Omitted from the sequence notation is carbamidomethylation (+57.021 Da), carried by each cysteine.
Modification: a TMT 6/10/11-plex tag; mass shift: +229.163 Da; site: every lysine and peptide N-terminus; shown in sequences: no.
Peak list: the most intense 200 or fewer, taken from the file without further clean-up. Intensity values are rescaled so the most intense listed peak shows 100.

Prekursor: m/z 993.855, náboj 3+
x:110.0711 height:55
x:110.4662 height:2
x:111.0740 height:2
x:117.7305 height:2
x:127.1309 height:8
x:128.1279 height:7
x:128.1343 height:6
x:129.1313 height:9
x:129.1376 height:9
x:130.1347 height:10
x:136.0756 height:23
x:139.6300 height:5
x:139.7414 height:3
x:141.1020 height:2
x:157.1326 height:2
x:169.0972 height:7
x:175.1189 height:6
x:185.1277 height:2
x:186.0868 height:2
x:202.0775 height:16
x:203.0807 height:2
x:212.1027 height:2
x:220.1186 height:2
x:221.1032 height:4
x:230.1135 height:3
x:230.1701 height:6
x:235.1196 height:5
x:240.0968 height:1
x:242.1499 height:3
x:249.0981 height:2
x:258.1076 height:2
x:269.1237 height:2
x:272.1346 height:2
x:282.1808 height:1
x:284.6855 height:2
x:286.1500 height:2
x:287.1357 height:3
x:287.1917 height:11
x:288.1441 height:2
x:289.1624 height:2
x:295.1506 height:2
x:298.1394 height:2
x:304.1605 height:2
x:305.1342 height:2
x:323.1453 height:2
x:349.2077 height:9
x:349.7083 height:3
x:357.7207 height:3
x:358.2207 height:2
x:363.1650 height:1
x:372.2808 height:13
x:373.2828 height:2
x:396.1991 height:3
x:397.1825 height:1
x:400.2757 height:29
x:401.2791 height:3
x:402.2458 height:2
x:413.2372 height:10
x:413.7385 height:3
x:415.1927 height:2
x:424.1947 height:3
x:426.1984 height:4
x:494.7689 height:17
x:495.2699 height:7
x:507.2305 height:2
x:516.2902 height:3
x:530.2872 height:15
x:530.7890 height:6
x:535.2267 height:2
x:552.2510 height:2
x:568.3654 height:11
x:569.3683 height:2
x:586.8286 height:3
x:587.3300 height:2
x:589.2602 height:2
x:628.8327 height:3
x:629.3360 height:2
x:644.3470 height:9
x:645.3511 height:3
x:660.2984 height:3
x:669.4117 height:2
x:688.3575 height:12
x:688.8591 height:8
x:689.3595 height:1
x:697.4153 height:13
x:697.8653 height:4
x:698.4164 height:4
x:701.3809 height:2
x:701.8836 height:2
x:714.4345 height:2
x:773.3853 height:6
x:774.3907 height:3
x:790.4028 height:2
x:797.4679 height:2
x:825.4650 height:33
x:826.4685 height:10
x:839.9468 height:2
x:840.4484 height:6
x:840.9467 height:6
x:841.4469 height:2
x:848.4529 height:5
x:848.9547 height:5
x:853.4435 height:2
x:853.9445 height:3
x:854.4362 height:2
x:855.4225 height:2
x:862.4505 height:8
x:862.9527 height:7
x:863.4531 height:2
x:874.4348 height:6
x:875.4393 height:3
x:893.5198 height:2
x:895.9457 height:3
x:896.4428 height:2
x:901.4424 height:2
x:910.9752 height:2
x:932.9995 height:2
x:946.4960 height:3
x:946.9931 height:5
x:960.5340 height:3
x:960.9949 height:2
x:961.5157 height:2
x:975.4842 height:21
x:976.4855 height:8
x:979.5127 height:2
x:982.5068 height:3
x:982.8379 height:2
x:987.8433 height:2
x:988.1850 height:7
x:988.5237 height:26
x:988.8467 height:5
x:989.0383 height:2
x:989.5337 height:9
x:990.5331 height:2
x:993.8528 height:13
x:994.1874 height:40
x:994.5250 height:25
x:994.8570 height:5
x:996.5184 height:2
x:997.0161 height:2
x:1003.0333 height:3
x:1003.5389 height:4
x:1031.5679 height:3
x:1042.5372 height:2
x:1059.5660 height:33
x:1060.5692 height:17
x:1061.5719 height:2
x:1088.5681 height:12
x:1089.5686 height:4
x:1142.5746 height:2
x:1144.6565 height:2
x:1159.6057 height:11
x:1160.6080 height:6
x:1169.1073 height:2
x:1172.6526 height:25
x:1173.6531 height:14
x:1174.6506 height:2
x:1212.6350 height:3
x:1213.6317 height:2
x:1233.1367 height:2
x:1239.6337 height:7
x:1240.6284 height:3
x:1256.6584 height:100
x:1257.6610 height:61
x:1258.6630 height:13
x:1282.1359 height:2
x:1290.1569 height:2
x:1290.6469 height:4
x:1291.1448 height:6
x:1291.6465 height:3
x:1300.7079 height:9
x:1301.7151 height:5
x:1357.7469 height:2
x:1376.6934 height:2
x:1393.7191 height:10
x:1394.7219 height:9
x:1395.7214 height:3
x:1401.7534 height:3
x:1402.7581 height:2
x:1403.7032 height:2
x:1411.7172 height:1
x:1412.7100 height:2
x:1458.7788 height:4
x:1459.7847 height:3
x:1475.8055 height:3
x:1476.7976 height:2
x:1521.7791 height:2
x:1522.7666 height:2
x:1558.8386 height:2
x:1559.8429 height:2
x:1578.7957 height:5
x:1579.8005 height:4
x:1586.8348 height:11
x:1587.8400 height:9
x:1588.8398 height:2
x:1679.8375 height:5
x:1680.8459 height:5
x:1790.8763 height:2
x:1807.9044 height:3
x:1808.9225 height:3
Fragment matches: 175.12 -> y1 +R, 289.16 -> y2 +N, 402.25 -> y3 +I, 516.29 -> y4 +N, 644.35 -> y5 +Q, 773.39 -> y6 +E, 874.43 -> y7 +T, 975.48 -> y8 +T, 1088.57 -> y9 +I, 1159.61 -> y10 +A, 1256.66 -> y11 +P, 628.83 -> y11^2+, 1393.72 -> y12 +H, 1521.78 -> y13 +Q, 1578.80 -> y14 +G, 1679.84 -> y15 +T, 1807.90 -> y16 +Q, 960.99 -> y17^2+ +I, 996.52 -> y18^2+ +A, 1290.65 -> y23^2+, 287.19 -> b1 +G, 400.28 -> b2 +L, 568.37 -> b4 +PA, 825.47 -> b6 +EQ, 988.52 -> b7 +Y, 1059.57 -> b8 +A, 1172.65 -> b9 +I, 1300.71 -> b10 +Q, 1401.75 -> b11 +T, 1458.78 -> b12 +G, 1586.83 -> b13 +Q, 862.45 -> b14^2+ +H, 910.98 -> b15^2+ +P, 946.50 -> b16^2+ +A, 1003.03 -> b17^2+ +I, 272.13 -> y2-17, 1142.57 -> y10-17, 1239.63 -> y11-17, 1376.69 -> y12-17, 688.36 -> y12-18^2+, 1790.88 -> y16-17, 895.95 -> y16-17^2+, 1282.14 -> y23-17^2+, 1042.54 -> b8-17, 853.44 -> b14-18^2+, 853.94 -> b14-17^2+, 372.28 -> a2, 797.47 -> a6, 960.53 -> a7, 1031.57 -> a8, 1144.66 -> a9, 1558.84 -> a13, 987.84 -> precursor-18^3+, 988.19 -> precursor-17^3+, 993.85 -> precursor^3+, 141.10 -> int(PA-28), 157.13 -> int(AI-28), 169.10 -> int(PA), 185.13 -> int(AI), 186.09 -> int(GQ), 212.10 -> int(QT-18), 230.11 -> int(QT), 235.12 -> int(HP), 240.10 -> int(EQ-18), 242.15 -> int(IQ), 258.11 -> int(EQ), 269.12 -> int(QTG-18), 282.18 -> int(LPA), 287.14 -> int(QTG), 298.14 -> int(PAE), 323.15 -> int(GQH), 363.17 -> int(QYA), 415.19 -> int(QTGQ), 424.19 -> int(TGQH), 426.20 -> int(PAEQ), 589.26 -> int(PAEQY), 660.30 -> int(PAEQYA), 110.07 -> imm. H, 136.08 -> imm. Y, 230.17 -> tag ion, 127.13 -> tag reporter, 128.13 -> tag reporter, 128.13 -> tag reporter, 129.13 -> tag reporter, 129.14 -> tag reporter, 130.13 -> tag reporter, 111.07 -> imm. H isotope, 373.28 -> a2 isotope, 401.28 -> b2 isotope, 569.37 -> b4 isotope, 629.34 -> y11^2+ isotope, 645.35 -> y5 isotope, 688.86 -> y12-18^2+ isotope, 689.36 -> y12-18^2+ 2nd isotope, 774.39 -> y6 isotope, 826.47 -> b6 isotope, 862.95 -> b14^2+ isotope, 863.45 -> b14^2+ 2nd isotope, 875.44 -> y7 isotope, 896.44 -> y16-17^2+ isotope, 946.99 -> b16^2+ isotope, 976.49 -> y8 isotope, 989.53 -> b7 isotope, 990.53 -> b7 2nd isotope, 994.19 -> precursor^3+ isotope, 994.53 -> precursor^3+ 2nd isotope, 994.86 -> precursor^3+ 3rd isotope, 997.02 -> y18^2+ isotope, 1003.54 -> b17^2+ isotope, 1060.57 -> b8 isotope, 1061.57 -> b8 2nd isotope, 1089.57 -> y9 isotope, 1160.61 -> y10 isotope, 1173.65 -> b9 isotope, 1174.65 -> b9 2nd isotope, 1240.63 -> y11-17 isotope, 1257.66 -> y11 isotope, 1258.66 -> y11 2nd isotope, 1291.14 -> y23^2+ isotope, 1291.65 -> y23^2+ 2nd isotope, 1301.72 -> b10 isotope, 1394.72 -> y12 isotope, 1395.72 -> y12 2nd isotope, 1402.76 -> b11 isotope, 1459.78 -> b12 isotope, 1559.84 -> a13 isotope, 1579.80 -> y14 isotope, 1587.84 -> b13 isotope, 1588.84 -> b13 2nd isotope, 1680.85 -> y15 isotope, 1808.92 -> y16 isotope
First choice: GLPAEQYAIQTGQHPAITTEQNINR
Probability: 99%
Modified residues: only the fixed ones
Molecular formula: C126[13C]4H208N37[15N]O42
Theoretical neutral mass: 2978.5413 Da
Intensity explained: 81%
Bond coverage: 22 of 24
Neutral mass: 2978.543 Da
Peptide ends: one end was not made by the enzyme
Order not fixed by the main ion series: P3-A4, E5-Q6

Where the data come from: The sample derives from Chryseobacterium sp. P567. The sample: strain: WX1; material: cells; time: 24 h; medium: doxycycline degradation medium. Proteolysis: trypsin. Note that the data were acquired on Orbitrap Exploris 480 with HCD fragmentation.